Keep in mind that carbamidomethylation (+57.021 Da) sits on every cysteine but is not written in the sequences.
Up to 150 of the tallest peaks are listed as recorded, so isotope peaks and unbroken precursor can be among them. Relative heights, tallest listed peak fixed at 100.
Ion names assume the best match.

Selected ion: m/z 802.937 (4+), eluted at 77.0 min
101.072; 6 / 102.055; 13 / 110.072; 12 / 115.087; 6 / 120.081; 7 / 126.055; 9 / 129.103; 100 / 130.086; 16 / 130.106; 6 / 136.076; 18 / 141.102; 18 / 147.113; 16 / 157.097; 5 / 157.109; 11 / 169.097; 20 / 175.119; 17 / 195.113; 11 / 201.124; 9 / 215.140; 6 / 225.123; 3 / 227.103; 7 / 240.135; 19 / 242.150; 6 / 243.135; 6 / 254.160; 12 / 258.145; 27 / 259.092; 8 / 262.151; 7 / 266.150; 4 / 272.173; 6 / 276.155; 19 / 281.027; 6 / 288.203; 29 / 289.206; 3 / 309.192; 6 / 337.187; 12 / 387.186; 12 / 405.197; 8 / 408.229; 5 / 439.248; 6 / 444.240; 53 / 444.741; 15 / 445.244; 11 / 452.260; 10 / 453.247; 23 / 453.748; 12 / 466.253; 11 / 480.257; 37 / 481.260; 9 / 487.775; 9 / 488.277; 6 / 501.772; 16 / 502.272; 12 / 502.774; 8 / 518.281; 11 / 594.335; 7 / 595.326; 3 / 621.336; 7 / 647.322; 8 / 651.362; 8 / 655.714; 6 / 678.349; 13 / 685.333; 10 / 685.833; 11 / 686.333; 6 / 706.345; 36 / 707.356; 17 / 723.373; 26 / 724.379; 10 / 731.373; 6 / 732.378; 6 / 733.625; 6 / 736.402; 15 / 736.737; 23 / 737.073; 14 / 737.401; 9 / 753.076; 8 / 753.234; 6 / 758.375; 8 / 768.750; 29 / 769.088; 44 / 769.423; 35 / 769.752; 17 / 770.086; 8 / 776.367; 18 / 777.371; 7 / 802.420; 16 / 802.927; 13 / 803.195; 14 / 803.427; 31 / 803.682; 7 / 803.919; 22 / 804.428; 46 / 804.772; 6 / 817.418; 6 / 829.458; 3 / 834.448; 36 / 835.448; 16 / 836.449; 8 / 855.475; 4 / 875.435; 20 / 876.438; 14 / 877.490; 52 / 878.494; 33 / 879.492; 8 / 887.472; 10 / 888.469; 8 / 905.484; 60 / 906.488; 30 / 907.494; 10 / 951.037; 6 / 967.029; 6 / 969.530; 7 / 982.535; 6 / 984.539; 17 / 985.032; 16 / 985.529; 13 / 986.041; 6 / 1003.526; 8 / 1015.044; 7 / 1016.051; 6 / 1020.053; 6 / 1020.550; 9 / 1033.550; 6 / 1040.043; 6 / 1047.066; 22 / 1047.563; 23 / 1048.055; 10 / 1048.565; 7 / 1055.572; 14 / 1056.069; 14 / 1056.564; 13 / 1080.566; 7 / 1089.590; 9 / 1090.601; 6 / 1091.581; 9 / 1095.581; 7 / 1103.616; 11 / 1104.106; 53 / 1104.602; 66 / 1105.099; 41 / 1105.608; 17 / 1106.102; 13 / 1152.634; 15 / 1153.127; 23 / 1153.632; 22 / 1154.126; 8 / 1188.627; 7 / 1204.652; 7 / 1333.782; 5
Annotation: {"129.103": "y1-H2O", "1104.602": "y20++ isotope", "905.484": "b8", "444.240": "b8-H2O++", "1104.106": "y20++", "877.490": "a8", "769.088": "y21+++ isotope", "1105.099": "y20++ 2nd isotope", "480.257": "b4", "834.448": "b7", "706.345": "b6", "769.423": "y21+++ 2nd isotope", "878.494": "a8 isotope", "906.488": "b8 isotope", "768.750": "y21+++", "258.145": "y2-H2O", "736.737": "y20+++ isotope", "1153.127": "y21++ isotope", "453.247": "b8++", "1047.563": "b20++ isotope", "1153.632": "y21++ 2nd isotope", "1047.066": "b20++", "169.097": "AP internal", "875.435": "y7", "240.135": "PAA internal", "276.155": "y2", "141.102": "AP-CO internal", "776.367": "y6", "1105.608": "y20++ 3rd isotope", "769.752": "y21+++ 3rd isotope", "984.539": "y17++", "130.086": "y1-NH3", "147.113": "y1", "835.448": "b7 isotope", "501.772": "b9++", "444.741": "b8-H2O++ isotope", "1152.634": "y21++", "736.402": "y20+++", "1055.572": "y19++", "876.438": "y7 isotope", "737.073": "y20+++ 2nd isotope", "1056.069": "y19++ isotope", "102.055": "imm(E)", "678.349": "PPEPEK internal", "1056.564": "y19++ 2nd isotope", "337.187": "APPA internal", "254.160": "b2", "453.748": "b8++ isotope", "387.186": "y3-H2O", "502.272": "b9++ isotope", "518.281": "y4", "1103.616": "b21++", "195.113": "PP internal", "445.244": "b8-H2O++ 2nd isotope", "907.494": "b8 2nd isotope", "887.472": "b8-H2O", "452.260": "a4", "1020.550": "y18++ isotope", "481.260": "b4 isotope", "737.401": "y20+++ 3rd isotope", "888.469": "b8-H2O isotope", "879.492": "a8 2nd isotope", "1003.526": "y8", "1154.126": "y21++ 3rd isotope", "836.449": "b7 2nd isotope", "405.197": "y3", "259.092": "EE internal", "647.322": "y5", "502.774": "b9++ 2nd isotope", "777.371": "y6 isotope", "1095.581": "y20-NH3++", "594.335": "PAAPTR internal", "227.103": "PE internal", "621.336": "b12++", "1020.053": "y18++", "130.106": "y1-H2O isotope", "982.535": "b19++", "215.140": "LE-CO internal", "243.135": "LE internal", "817.418": "b7-NH3", "266.150": "APP internal", "225.123": "LE-H2O internal"}
Candidates:
* RPPEPEKAPPAAPTRPSALELKVEELEEK - very high
Modified residues: none
Calculated monoisotopic mass: 3207.7139 Da
Intensity explained: 70%
Order not shown by the fragments: R1-P2, P3-E4, P5-E6, P13-L19

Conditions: Species of origin: Homo sapiens. The sample: material: peripheral blood mononuclear cells; treatment: untreated control; extract: nuclear proteins; method: Q Exactive LC-MS/MS. Proteolysis was carried out with trypsin. Fragmentation technique: HCD.